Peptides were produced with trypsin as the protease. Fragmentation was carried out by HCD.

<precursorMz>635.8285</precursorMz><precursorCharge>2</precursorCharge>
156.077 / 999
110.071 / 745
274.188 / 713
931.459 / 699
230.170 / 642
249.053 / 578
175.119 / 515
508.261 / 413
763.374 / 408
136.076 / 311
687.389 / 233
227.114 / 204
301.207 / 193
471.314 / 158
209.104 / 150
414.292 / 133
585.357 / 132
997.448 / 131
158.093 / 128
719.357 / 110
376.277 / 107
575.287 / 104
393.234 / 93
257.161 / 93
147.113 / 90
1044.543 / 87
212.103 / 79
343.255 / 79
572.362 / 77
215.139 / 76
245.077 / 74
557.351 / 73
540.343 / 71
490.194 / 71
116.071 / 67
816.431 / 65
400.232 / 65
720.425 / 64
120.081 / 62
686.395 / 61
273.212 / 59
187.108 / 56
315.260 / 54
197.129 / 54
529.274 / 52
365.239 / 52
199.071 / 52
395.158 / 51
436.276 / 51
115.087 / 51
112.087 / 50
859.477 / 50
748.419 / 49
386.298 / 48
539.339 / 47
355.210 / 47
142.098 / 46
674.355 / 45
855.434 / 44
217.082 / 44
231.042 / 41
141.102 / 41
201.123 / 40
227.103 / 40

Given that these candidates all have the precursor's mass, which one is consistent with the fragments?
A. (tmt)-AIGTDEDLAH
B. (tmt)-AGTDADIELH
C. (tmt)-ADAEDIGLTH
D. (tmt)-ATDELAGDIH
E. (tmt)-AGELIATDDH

(tmt)-AIGTDEDLAH, choice A.

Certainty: very high
Marked peaks: imm(H) = 110.071; y1 = 156.077; y2-H2O = 209.104; y2 = 227.114; intact tag = 230.170; a1 = 273.212; b1 = 301.207; a2 = 386.298; b2 = 414.292; b3 = 471.314; b4 = 572.362; b5 = 687.389; b6 = 816.431; b7 = 931.459; b8 = 1044.543